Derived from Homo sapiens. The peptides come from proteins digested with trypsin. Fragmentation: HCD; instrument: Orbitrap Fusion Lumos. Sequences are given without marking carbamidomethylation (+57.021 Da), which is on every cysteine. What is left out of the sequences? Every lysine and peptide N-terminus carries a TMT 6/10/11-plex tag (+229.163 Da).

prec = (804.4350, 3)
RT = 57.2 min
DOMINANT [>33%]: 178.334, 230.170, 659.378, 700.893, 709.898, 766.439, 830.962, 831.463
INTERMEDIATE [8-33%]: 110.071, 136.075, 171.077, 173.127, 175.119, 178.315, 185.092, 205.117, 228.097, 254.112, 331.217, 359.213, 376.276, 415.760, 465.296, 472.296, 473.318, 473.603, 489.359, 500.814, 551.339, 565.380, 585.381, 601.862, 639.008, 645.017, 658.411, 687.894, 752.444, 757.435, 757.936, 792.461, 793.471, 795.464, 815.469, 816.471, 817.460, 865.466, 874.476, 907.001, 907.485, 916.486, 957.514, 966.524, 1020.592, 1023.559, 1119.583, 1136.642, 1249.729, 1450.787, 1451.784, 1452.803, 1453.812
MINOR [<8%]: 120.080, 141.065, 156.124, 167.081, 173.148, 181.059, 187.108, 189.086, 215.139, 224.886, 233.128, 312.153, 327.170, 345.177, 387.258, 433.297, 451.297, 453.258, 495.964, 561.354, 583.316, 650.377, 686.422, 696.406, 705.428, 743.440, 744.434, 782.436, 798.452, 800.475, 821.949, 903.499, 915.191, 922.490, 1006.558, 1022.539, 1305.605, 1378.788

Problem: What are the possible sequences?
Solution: KENVATTDTLESTTVGTSV (0.99)

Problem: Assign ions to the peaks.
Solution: 709.898 = b9(2+), 659.378 = b8(2+), 230.170 = intact tag, 831.463 = b11(2+) isotope, 766.439 = b10(2+), 830.962 = b11(2+), 700.893 = b9-H2O(2+), 757.936 = b10-NH3(2+), 757.435 = b10-H2O(2+), 551.339 = b6(2+), 865.466 = b12-H2O(2+), 874.476 = b12(2+), 205.117 = y2, 601.862 = b7(2+), 966.524 = b14-H2O(2+), 500.814 = b5(2+), 465.296 = b4(2+), 916.486 = b13-NH3(2+), 415.760 = b3(2+), 345.177 = y4-H2O, 821.949 = b11-H2O(2+), 187.108 = y2-H2O, 650.377 = b8-H2O(2+)